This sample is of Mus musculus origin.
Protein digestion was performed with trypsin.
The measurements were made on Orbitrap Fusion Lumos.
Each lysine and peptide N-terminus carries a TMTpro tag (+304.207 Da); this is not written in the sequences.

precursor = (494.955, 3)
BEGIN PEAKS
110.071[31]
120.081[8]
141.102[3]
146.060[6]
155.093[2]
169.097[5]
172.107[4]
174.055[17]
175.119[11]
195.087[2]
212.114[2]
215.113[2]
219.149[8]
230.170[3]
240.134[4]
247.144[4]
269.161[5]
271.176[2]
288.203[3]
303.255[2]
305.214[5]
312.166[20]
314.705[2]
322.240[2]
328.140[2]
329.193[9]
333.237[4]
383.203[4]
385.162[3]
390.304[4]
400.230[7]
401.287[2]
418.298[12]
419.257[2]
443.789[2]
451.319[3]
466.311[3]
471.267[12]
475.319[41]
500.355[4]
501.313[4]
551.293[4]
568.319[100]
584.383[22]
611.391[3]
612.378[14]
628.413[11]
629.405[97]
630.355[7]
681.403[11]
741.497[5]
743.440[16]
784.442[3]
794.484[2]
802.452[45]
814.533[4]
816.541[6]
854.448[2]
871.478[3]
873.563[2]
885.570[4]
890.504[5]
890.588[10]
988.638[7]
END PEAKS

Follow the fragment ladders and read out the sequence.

The 3+ precursor ion, m/z 494.955, has neutral mass 1481.843 Da.

In the y series, reading runs from the C-terminus and begins at water plus a proton (19.018):
y1 175.119: +156.101 = R
y3 329.193: +154.074 = a gap (could be G + P, in either order)
y4 400.230: +71.037 = A
y5 471.267: +71.037 = A
y6 568.319: +97.052 = P
y7 681.403: +113.084 = L/I
y8 871.478: +190.075 = W(+3.99)
Step from the last y ion to MH+: 611.37 = a stretch of undetermined residues

Reading the b ions from the N-terminus, with a proton (1.007) as the start:
b1 418.298: +417.291 = L/I with the terminal +304.21
b2 475.319: +57.021 = G
b3 612.378: +137.059 = H
b4 802.452: +190.074 = W(+3.99)

Together the steps give LGHW[Trp->Kynurenin]LPAA[154.074 Da]R, with each open stretch written as its mass. Each L may be isoleucine.

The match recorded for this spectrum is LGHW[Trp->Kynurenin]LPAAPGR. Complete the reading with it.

- PG: calculated 154.074, observed 154.074
Peptide mass: 1481.843 Da (calculated).

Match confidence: fairly high
Matched peaks: {"Imm-H": 110.071, "int. PA-CO": 141.102, "int. PA": 169.097, "y1": 175.119, "int. GH": 195.087, "y2-NH3": 215.113, "int. PAA": 240.134, "cleaved tag": 305.214, "y3-NH3": 312.166, "int. HW[Trp->Kynurenin]": 328.140, "y3": 329.193, "y4-NH3": 383.203, "int. GHW[Trp->Kynurenin]": 385.162, "a1": 390.304, "y4": 400.230, "b1": 418.298, "y5": 471.267, "b2": 475.319, "y6-NH3": 551.293, "y6": 568.319, "a3": 584.383, "b3": 612.378, "y7": 681.403, "b4-H2O": 784.442, "b4": 802.452, "y8-NH3": 854.448, "y8": 871.478}